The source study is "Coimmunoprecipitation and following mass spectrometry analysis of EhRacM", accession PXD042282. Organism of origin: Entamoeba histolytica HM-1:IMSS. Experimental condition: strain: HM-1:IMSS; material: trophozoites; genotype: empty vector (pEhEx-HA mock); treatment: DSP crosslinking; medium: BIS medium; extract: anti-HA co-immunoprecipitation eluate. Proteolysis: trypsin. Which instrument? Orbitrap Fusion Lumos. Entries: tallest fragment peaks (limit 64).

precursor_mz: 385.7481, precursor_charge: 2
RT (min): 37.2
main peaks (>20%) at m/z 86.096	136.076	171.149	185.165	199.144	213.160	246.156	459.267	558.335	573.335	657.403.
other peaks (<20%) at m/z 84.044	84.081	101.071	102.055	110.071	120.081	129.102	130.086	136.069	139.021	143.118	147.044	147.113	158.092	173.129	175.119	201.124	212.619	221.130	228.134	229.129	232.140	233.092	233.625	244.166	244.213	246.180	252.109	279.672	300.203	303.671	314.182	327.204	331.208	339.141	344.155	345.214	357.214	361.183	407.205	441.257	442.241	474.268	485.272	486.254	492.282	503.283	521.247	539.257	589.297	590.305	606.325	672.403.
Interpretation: IVVQVGR (confidence 0.99)
Modified residues: none; Formula: C34H63N11O9; Calculated mass: 769.4810 Da; Share of listed intensity explained: 45%; Cleavages seen: 6 of 6; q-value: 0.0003; Measured neutral mass: 769.482 Da
Peak assignments: 86.096 [immonium L/I], 558.335 [y5+], 185.165 [a2+], 657.403 [y6+], 213.160 [b2+], 459.267 [y4+], 175.119 [y1+], 331.208 [y3+], 228.134 [int. VQ], 84.044 [immonium Q-NH3], 442.241 [y4-NH3+], 101.071 [immonium Q], 327.204 [int. VVQ], 279.672 [y5++], 314.182 [y3-NH3+], 232.140 [y2+], 158.092 [y1-NH3+], 441.257 [y4-H2O+]
Probably mixed in: VVVIDAR, 2+, precursor 386.24. Ions: 199.144 [b2+], 246.156 [y2+], 361.183 [y3+], 474.268 [y4+], 573.335 [y5+], 672.403 [y6+]